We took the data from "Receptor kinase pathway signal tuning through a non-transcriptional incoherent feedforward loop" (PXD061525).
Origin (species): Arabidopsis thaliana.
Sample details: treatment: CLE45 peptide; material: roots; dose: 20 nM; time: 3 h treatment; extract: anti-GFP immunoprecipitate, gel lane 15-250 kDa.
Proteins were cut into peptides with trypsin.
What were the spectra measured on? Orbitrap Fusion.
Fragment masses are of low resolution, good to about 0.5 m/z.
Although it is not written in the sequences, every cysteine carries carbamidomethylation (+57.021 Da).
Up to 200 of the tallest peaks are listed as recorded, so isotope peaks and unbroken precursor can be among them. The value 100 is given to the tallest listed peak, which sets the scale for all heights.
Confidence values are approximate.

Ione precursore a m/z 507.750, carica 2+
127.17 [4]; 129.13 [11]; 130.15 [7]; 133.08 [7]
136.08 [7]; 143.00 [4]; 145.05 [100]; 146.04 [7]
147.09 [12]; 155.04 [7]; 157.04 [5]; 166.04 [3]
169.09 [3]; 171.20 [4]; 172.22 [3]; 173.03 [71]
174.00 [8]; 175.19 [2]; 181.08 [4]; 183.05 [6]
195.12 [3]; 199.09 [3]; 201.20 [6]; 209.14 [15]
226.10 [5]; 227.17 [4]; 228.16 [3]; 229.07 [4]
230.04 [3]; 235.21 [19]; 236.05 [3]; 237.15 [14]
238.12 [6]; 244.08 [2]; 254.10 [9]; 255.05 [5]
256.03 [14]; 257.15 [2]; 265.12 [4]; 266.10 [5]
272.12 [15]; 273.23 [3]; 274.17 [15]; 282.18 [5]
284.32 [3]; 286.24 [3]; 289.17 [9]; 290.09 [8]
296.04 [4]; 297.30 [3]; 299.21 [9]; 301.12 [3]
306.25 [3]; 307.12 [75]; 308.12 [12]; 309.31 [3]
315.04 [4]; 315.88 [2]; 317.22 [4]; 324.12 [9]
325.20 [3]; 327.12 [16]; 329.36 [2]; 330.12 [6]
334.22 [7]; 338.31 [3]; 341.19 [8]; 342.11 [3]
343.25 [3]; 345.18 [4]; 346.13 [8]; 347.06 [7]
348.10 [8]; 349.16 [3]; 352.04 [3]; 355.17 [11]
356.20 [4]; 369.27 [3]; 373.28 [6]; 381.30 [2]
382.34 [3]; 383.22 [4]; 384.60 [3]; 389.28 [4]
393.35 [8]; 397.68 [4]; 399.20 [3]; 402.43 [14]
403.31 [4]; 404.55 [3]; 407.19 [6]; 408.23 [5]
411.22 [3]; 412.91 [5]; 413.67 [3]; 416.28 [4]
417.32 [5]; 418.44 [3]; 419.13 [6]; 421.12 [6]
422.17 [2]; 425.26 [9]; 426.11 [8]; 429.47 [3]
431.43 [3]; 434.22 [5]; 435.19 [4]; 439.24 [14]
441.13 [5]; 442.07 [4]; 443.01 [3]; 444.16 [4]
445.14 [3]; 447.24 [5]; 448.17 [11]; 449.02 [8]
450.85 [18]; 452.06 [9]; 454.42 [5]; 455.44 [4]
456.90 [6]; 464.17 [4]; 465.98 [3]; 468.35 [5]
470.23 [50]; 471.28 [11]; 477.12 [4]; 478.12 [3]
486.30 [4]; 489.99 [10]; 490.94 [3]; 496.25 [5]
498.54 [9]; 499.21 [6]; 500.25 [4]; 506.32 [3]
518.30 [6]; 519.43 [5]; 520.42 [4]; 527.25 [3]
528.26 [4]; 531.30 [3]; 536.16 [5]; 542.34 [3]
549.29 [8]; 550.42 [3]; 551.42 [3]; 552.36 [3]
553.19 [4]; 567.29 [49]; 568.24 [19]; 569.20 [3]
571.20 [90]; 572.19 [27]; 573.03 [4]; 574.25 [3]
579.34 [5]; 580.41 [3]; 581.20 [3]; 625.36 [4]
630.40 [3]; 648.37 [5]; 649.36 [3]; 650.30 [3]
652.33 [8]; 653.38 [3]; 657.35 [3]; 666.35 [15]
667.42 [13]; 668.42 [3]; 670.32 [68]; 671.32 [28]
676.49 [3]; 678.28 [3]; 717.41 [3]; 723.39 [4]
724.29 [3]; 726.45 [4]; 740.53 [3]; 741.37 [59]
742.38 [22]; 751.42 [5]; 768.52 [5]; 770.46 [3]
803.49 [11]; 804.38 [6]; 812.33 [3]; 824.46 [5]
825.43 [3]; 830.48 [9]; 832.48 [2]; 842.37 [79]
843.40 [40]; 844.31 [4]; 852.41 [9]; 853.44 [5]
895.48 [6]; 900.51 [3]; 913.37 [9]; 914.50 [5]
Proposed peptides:
  TATAVTYCK (99%)
Mods: only the fixed ones | Elemental formula: C43H71N11O15S | Theoretical neutral mass: 1013.4852 Da | Share of listed intensity explained: 47% | Bonds covered: 8 of 8 | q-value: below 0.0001 | Neutral mass: 1013.485 Da | Residues whose order the peaks leave open: none
Explained peaks:
- y_1-H2O, 129.13
- imm. Y, 136.08
- a_2, 145.05
- y_1, 147.09
- b_2-H2O, 155.04
- b_2, 173.03
- b_3-H2O, 256.03
- b_3, 274.17
- y_2-H2O, 289.17
- y_2, 307.12
- b_4-H2O, 327.12
- b_4, 345.18
- y_3, 470.23
- y_3 isotope, 471.28
- b_6-H2O, 527.25
- y_4, 571.20
- y_4 isotope, 572.19
- y_5-H2O, 652.33
- y_5, 670.32
- y_5 isotope, 671.32
- y_6, 741.37
- y_6 isotope, 742.38
- y_7, 842.37
- y_7 isotope, 843.40
- y_8, 913.37
- y_8 isotope, 914.50